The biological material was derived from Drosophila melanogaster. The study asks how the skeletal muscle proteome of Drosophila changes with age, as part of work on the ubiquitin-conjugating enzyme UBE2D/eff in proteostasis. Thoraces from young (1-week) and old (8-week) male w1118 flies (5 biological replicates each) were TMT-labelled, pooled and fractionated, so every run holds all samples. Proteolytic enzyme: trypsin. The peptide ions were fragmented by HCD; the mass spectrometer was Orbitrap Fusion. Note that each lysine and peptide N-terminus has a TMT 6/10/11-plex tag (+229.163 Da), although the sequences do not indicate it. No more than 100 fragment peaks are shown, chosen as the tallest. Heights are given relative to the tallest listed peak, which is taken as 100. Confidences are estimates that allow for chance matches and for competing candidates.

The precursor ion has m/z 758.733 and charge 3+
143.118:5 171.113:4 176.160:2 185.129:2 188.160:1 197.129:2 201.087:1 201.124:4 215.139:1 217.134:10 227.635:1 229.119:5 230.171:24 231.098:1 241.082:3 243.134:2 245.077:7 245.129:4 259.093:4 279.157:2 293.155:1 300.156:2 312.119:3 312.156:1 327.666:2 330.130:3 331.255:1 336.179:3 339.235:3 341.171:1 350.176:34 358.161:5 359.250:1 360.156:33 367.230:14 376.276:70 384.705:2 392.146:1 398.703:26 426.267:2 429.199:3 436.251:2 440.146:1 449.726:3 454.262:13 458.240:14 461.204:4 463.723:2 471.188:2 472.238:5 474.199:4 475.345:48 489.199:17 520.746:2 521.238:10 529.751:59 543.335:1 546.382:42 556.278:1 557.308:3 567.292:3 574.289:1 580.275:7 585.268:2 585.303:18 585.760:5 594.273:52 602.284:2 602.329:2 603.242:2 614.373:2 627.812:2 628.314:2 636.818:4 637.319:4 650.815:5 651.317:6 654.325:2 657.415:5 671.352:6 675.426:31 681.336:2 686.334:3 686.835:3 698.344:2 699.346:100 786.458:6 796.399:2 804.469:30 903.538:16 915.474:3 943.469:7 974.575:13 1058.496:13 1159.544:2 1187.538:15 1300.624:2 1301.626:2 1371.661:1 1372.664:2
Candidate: HSMNPFDEIAVEEAVK
Confidence: 0.99
Close rivals: -
PTMs: only the fixed ones
Chemical formula: C95[13C]8H162N22[15N]2O31S
Calculated mass: 2273.1768 Da
Intensity explained: 92%
Organism: Drosophila melanogaster
Assignments: 699.35 -> b4; 376.28 -> y1; 529.75 -> b7²⁺; 594.27 -> b8²⁺; 475.35 -> y2; 546.38 -> y3; 350.18 -> b4²⁺; 360.16 -> PFD internal; 675.43 -> y4; 804.47 -> y5; 398.70 -> b5²⁺; 230.17 -> intact tag; 585.30 -> b3; 489.20 -> PFDE internal; 903.54 -> y6; 1187.54 -> b8; 367.23 -> b1; 974.58 -> y7; 1058.50 -> b7; 454.26 -> b2; 217.13 -> PF-CO internal; 521.24 -> b7-NH3²⁺; 245.08 -> DE internal; 943.47 -> b6; 786.46 -> y5-H2O; 671.35 -> a4; 651.32 -> b9²⁺ isotope; 472.24 -> b6²⁺; 657.42 -> y4-H2O; 229.12 -> VE internal; 585.76 -> b8-NH3²⁺; 358.16 -> DEI internal; 650.82 -> b9²⁺; 143.12 -> AV-CO internal; 245.13 -> PF internal; 474.20 -> NPFD internal; 259.09 -> EE internal; 201.12 -> VE-CO internal; 171.11 -> AV internal; 429.20 -> DEIA internal; 686.84 -> b10²⁺ isotope; 330.13 -> EEA internal; 567.29 -> b3-H2O; 557.31 -> a3; 915.47 -> a6; 339.24 -> a1; 312.12 -> EEA-H2O internal; 686.33 -> b10²⁺; 241.08 -> EE-H2O internal; 681.34 -> b4-H2O; 463.72 -> b6-NH3²⁺; 1301.63 -> b9 isotope; 796.40 -> b5; 1372.66 -> b10 isotope; 585.27 -> b8-H2O²⁺; 1159.54 -> a8; 300.16 -> AVE internal; 520.75 -> b7-H2O²⁺; 1300.62 -> b9; 185.13 -> IA internal; 426.27 -> a2; 243.13 -> EI internal; 602.28 -> PFDEI internal; 436.25 -> b2-H2O; 392.15 -> FDE internal; 341.17 -> b4-H2O²⁺; 293.16 -> b3²⁺; 231.10 -> EE-CO internal; 359.25 -> y1-NH3; 1371.66 -> b10; 215.14 -> EI-CO internal; 227.64 -> b2²⁺; 201.09 -> EA internal